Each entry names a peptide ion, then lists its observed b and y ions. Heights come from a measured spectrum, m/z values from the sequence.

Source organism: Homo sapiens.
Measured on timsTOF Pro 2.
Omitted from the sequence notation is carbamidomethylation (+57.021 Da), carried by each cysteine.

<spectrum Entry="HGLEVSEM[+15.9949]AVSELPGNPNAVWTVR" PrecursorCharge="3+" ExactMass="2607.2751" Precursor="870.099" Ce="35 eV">
<x>308.172 375.235 450.200 471.761 485.719 528.783 535.253 536.283 561.314 578.769 605.820 623.315 643.290 660.383 662.362 699.832 731.420 752.357 770.399 833.891 845.463 855.452 899.393 928.970 942.516 970.430 974.957 1069.498 1086.541 1113.580 1168.055 1210.633 1323.717 1398.657</x>
<height>25 67 63 73 66 67 100 51 66 87 62 57 46 13 56 66 51 16 14 30 29 16 13 70 29 29 32 51 62 30 43 63 41 25</height>
<ion>"b3+" "y3+" "b8++" "y8++" "b9++" "y9++" "b10++" "b5+" "y4+" "b11++" "y11++" "b6+" "b12++" "y5+" "y12++" "b13++" "y6+" "b7+" "y14++" "b16++" "y7+" "y16++" "b8+" "y17++" "y8+" "b9+" "b19++" "b10+" "y20++" "y10+" "b22++" "y11+" "y12+" "b13+"</ion>
</spectrum>

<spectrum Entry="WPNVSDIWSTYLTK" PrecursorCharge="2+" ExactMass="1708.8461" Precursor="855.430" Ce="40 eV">
<x>248.160 361.245 398.182 497.251 524.308 584.283 625.356 712.388 812.394 898.467 1011.551 1126.578 1213.610 1312.678 1523.774</x>
<height>47 86 100 81 100 96 44 63 74 40 47 35 40 23 18</height>
<ion>"y2+" "y3+" "b3+" "b4+" "y4+" "b5+" "y5+" "y6+" "b7+" "y7+" "y8+" "y9+" "y10+" "y11+" "y13+"</ion>
</spectrum>

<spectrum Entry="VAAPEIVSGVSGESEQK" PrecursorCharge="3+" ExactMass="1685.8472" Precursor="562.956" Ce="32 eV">
<x>468.245 491.246 581.329 610.312 620.289 677.310 764.342 1106.532</x>
<height>52 19 92 23 100 42 25 81</height>
<ion>"b5+" "y4+" "b6+" "y12++" "y5+" "y6+" "y7+" "y11+"</ion>
</spectrum>

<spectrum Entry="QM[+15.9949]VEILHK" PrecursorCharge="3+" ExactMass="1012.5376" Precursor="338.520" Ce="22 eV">
<x>284.172 369.729 397.256 510.340 639.382</x>
<height>100 83 21 50 66</height>
<ion>"y2+" "y6++" "y3+" "y4+" "y5+"</ion>
</spectrum>

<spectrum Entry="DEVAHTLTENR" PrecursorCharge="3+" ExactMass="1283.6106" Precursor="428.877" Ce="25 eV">
<x>260.130 418.204 435.725 471.244 519.252 520.778 585.299 632.336 733.384 870.443</x>
<height>81 44 64 62 36 97 100 94 94 41</height>
<ion>"y4++" "y3+" "y7++" "y8++" "y4+" "y9++" "y10++" "y5+" "y6+" "y7+"</ion>
</spectrum>

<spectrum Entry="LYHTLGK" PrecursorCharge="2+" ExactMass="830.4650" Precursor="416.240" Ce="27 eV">
<x>204.134 277.155 317.218 414.214 418.266 515.261 555.325 628.345 685.367 718.388</x>
<height>63 56 63 96 100 63 62 49 22 77</height>
<ion>"y2+" "b2+" "y3+" "b3+" "y4+" "b4+" "y5+" "b5+" "b6+" "y6+"</ion>
</spectrum>

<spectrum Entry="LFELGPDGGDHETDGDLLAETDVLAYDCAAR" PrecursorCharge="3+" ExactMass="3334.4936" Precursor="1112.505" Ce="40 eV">
<x>317.193 390.202 477.224 503.286 560.308 592.251 657.361 692.314 727.833 755.314 772.388 826.351 828.345 884.887 939.435 941.429 976.947 1038.504 1041.469 1091.992 1149.506 1153.531 1254.578 1255.582 1291.101 1372.632 1383.621</x>
<height>10 36 30 9 30 20 24 43 40 100 19 52 31 43 26 23 38 8 43 43 36 21 9 18 21 33 9</height>
<ion>"y3+" "b3+" "y4+" "b4+" "b5+" "y5+" "b6+" "y12++" "y13++" "y6+" "b7+" "y7+" "b16++" "b17++" "y8+" "b18++" "b19++" "y9+" "b20++" "b21++" "b22++" "y10+" "y11+" "b24++" "b25++" "b26++" "y12+"</ion>
</spectrum>

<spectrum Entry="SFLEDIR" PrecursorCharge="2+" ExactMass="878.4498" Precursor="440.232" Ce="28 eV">
<x>235.108 288.203 348.192 403.230 532.273 645.357 792.425</x>
<height>3 42 7 18 41 100 7</height>
<ion>"b2+" "y2+" "b3+" "y3+" "y4+" "y5+" "y6+"</ion>
</spectrum>

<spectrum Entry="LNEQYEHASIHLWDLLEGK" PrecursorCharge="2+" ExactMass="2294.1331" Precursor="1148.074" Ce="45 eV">
<x>333.177 446.261 559.345 648.299 674.372 914.400 985.437</x>
<height>81 60 67 100 50 88 83</height>
<ion>"y3+" "y4+" "y5+" "b5+" "y6+" "b7+" "b8+"</ion>
</spectrum>